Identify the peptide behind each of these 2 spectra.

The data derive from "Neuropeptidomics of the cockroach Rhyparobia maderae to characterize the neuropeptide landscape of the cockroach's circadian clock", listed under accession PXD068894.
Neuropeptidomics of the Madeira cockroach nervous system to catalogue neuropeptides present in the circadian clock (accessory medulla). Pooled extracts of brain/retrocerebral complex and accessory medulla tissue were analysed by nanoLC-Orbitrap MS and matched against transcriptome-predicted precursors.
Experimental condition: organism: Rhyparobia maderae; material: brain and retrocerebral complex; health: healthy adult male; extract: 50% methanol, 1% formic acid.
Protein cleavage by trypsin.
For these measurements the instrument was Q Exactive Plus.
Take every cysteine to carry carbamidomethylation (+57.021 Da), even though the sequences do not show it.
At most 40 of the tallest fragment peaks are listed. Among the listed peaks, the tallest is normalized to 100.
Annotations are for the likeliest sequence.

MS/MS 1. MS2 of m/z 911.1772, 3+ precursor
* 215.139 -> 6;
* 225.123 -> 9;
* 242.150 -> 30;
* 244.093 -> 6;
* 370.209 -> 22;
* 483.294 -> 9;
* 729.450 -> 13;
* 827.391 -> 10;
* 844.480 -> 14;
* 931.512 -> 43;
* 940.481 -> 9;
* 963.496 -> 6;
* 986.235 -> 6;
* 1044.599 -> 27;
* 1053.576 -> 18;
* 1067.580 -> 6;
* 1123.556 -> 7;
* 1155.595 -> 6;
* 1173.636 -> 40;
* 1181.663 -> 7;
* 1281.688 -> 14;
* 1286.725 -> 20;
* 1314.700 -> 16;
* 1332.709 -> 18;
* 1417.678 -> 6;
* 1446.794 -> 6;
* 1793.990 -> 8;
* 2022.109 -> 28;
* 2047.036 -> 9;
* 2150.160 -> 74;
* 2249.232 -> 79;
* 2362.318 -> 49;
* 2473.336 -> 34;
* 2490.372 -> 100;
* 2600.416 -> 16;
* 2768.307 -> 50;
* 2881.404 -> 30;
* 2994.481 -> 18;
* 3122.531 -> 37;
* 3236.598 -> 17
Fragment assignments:
2490.372 y22
2249.232 y20
2150.160 y19
2362.318 y21
931.512 y8
1173.636 y10
2473.336 y22-17
242.150 b2
2022.109 y18
1044.599 y9
370.209 b3
1286.725 y11
1332.709 b12
1314.700 b12-18
2600.416 y23-18
844.480 y7
729.450 y6
225.123 b2-17
483.294 b4
1181.663 y21(2+)
244.093 int. NE
215.139 int. LT
Top candidate: IQQLVQDIASLTLLEISDLNELLK and a sodium ion in place of a proton (+21.982 Da), position not fixed by the fragments
Certainty: high

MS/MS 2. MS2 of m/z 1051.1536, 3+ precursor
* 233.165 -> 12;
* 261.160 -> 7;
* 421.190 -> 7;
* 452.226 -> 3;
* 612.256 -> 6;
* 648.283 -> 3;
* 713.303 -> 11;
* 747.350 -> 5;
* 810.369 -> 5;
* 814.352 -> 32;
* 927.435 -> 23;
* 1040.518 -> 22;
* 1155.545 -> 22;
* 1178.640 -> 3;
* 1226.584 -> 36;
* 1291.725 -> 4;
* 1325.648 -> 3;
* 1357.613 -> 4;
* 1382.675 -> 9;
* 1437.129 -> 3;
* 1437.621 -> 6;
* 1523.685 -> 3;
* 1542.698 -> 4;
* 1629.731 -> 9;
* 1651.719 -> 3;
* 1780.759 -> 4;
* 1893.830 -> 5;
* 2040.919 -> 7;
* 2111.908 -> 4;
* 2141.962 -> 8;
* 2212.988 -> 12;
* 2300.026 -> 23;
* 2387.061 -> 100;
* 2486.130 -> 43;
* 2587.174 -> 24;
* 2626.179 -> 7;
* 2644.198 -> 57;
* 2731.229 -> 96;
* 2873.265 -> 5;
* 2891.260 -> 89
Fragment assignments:
2387.061 y22
2731.229 y26
2891.260 y27
2644.198 y25
2486.130 y23
1226.584 y11
814.352 y7
2587.174 y24
2300.026 y21
927.435 y8
1155.545 y10
1040.518 y9
2212.988 y20
233.165 a2
713.303 y6
1629.731 y15
1382.675 y13
2141.962 y19
421.190 b3
2626.179 y25-18
261.160 b2
2040.919 y18
1437.621 y27-17(2+)
612.256 y5
2873.265 y27-18
1893.830 y17
747.350 b7-18
1357.613 y26-17(2+)
1780.759 y16
2111.908 b20
1542.698 y14
1325.648 y12
452.226 y4
1437.129 y27-18(2+)
648.283 b6-18
Top candidate: LFCSGTVSSATFLESCGVADLITTCYGGR and a sodium ion in place of a proton (+21.982 Da), position not fixed by the fragments
Certainty: high